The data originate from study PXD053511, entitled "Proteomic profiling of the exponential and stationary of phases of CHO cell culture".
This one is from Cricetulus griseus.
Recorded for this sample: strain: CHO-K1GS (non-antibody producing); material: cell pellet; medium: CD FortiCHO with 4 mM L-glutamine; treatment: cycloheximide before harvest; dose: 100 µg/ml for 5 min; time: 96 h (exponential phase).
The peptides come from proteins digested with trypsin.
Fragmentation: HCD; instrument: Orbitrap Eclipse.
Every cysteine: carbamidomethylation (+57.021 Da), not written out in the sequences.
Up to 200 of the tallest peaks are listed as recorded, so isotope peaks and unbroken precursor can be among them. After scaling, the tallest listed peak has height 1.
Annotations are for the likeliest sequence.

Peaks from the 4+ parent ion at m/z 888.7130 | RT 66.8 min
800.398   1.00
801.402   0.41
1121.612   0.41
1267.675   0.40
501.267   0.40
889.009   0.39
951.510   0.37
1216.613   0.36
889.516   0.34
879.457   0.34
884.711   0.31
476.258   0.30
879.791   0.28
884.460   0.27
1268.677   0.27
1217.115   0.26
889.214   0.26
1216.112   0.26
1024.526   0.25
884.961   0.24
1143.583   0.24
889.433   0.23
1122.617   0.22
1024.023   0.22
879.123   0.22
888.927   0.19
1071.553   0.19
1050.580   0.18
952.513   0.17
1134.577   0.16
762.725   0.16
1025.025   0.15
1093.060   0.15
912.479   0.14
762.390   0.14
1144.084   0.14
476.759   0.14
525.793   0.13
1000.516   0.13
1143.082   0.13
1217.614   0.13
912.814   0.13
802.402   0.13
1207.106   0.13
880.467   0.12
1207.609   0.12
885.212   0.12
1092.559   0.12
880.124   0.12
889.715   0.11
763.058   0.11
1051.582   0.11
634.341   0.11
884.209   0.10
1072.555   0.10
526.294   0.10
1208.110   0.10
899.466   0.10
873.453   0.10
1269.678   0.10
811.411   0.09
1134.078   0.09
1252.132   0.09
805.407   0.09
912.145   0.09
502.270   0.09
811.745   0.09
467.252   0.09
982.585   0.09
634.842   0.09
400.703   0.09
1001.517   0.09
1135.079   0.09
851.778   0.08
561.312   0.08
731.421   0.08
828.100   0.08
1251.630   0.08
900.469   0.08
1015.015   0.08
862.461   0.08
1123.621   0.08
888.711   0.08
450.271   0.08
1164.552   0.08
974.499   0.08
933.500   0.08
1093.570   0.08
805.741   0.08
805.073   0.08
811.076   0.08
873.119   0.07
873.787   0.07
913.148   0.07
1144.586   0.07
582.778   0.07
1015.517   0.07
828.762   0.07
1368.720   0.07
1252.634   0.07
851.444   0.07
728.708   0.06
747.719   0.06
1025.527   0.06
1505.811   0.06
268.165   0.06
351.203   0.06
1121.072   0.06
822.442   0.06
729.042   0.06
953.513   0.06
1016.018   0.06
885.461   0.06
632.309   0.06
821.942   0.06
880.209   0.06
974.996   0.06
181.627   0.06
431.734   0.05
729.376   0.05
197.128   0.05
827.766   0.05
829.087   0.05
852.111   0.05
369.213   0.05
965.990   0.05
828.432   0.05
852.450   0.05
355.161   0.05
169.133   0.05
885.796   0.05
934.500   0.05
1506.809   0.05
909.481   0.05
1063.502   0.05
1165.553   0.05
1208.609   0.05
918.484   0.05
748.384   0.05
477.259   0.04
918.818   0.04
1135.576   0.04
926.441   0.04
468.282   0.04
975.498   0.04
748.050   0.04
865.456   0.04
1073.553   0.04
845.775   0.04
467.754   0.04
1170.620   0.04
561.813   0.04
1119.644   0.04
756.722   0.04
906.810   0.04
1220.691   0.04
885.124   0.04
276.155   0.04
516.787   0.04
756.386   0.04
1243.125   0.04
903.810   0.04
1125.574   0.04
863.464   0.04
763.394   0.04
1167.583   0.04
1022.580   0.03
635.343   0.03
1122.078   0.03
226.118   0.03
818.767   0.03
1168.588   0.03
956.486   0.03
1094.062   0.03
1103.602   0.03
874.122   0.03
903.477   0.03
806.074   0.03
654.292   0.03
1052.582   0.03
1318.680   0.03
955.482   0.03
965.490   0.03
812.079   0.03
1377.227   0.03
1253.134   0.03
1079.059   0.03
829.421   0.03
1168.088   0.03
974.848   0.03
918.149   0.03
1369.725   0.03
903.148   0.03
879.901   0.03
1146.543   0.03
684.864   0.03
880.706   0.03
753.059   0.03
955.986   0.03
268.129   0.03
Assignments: 276.16 y2+ +EK, 501.27 y4+ +PQ, 632.31 y5+ +M, 800.40 y7+ +PA, 400.70 y7++, 899.47 y8+ +V, 1000.52 y9+ +T, 1071.55 y10+ +A, 1170.62 y11+ +V, 1267.68 y12+ +P, 634.34 y12++, 1368.72 y13+ +T, 684.86 y13++, 955.48 y18++, 1167.58 y22++, 1216.11 y23++ +P, 811.08 y23+++, 1251.63 y24++ +A, 951.51 b9+, 476.26 b9++, 1050.58 b10+ +V, 525.79 b10++, 1121.61 b11+ +A, 561.31 b11++, 1505.81 b15+, 821.94 b16++ +H, 865.46 b17++ +S, 974.50 b19++ +SM, 1024.02 b20++ +V, 1092.56 b21++ +H, 728.71 b21+++, 1143.08 b22++ +T, 762.39 b22+++, 827.77 b24+++ +PV, 851.44 b25+++ +A, 885.12 b26+++ +T, 918.15 b27+++ +V, 1207.11 y23-H2O++, 1243.13 y24-NH3++, 731.42 b7-H2O+, 862.46 b8-H2O+, 431.73 b8-H2O++, 933.50 b9-H2O+, 467.25 b9-H2O++, 516.79 b10-H2O++, 1103.60 b11-H2O+, 965.49 b19-H2O++, 965.99 b19-NH3++, 1015.02 b20-H2O++, 1134.08 b22-H2O++, 1134.58 b22-NH3++, 1318.68 b26-NH3++, 1022.58 a10+, 884.21 prec-H2O++++, 884.46 prec-NH3++++, 888.71 prec++++, 169.13 internal PV-CO, 197.13 internal PV, 226.12 internal PQ, 268.17 internal VPA, 355.16 internal PQE, 369.21 internal VAPT, 468.28 internal PVATV, 654.29 internal PAMPQE, 467.75 b9-H2O++ iso1, 476.76 b9++ iso1, 477.26 b9++ iso2, 502.27 y4+ iso1, 526.29 b10++ iso1, 561.81 b11++ iso1, 634.84 y12++ iso1, 635.34 y12++ iso2, 729.04 b21+++ iso1, 729.38 b21+++ iso2, 762.73 b22+++ iso1, 763.06 b22+++ iso2, 763.39 b22+++ iso3, 801.40 y7+ iso1, 802.40 y7+ iso2, 811.41 y23+++ iso1, 811.75 y23+++ iso2, 812.08 y23+++ iso3, 822.44 b16++ iso1, 828.10 b24+++ iso1, 828.43 b24+++ iso2, 828.76 b24+++ iso3, 851.78 b25+++ iso1, 852.11 b25+++ iso2, 852.45 b25+++ iso3, 863.46 b8-H2O+ iso1, 884.71 prec-NH3++++ iso1, 884.96 prec-NH3++++ iso2, 885.21 prec-NH3++++ iso3, 885.46 b26+++ iso1, 885.80 b26+++ iso2, 900.47 y8+ iso1, 918.48 b27+++ iso1, 918.82 b27+++ iso2, 934.50 b9-H2O+ iso1, 952.51 b9+ iso1, 953.51 b9+ iso2, 955.99 y18++ iso1, 956.49 y18++ iso2, 975.00 b19++ iso1, 975.50 b19++ iso2, 1001.52 y9+ iso1, 1015.52 b20-H2O++ iso1, 1016.02 b20-H2O++ iso2, 1024.53 b20++ iso1, 1025.03 b20++ iso2, 1025.53 b20++ iso3, 1051.58 b10+ iso1, 1052.58 b10+ iso2, 1072.56 y10+ iso1, 1073.55 y10+ iso2, 1093.06 b21++ iso1, 1093.57 b21++ iso2, 1122.62 b11+ iso1, 1123.62 b11+ iso2, 1135.08 b22-NH3++ iso1, 1135.58 b22-NH3++ iso2, 1143.58 b22++ iso1, 1144.08 b22++ iso2, 1144.59 b22++ iso3, 1168.09 y22++ iso1, 1168.59 y22++ iso2, 1207.61 y23-H2O++ iso1, 1208.11 y23-H2O++ iso2, 1208.61 y23-H2O++ iso3, 1216.61 y23++ iso1, 1217.12 y23++ iso2, 1217.61 y23++ iso3, 1252.13 y24++ iso1, 1252.63 y24++ iso2, 1253.13 y24++ iso3, 1268.68 y12+ iso1, 1269.68 y12+ iso2, 1369.73 y13+ iso1, 1506.81 b15+ iso1
Sequence: EPVRVPAMAVAPTSVHSSMVHTPVATVPAMPQEK
Conf.: near certain, 99%
Modifications: none; Elemental formula: C155H255N43O46S3; Precursor error: +3.7 ppm; Share of listed intensity explained: 74%; Neutral mass: 3550.823 Da; Order taken from the database: E1-A9, T13-V15, S18-M19, P28-A29, P31-Q32, E33-K34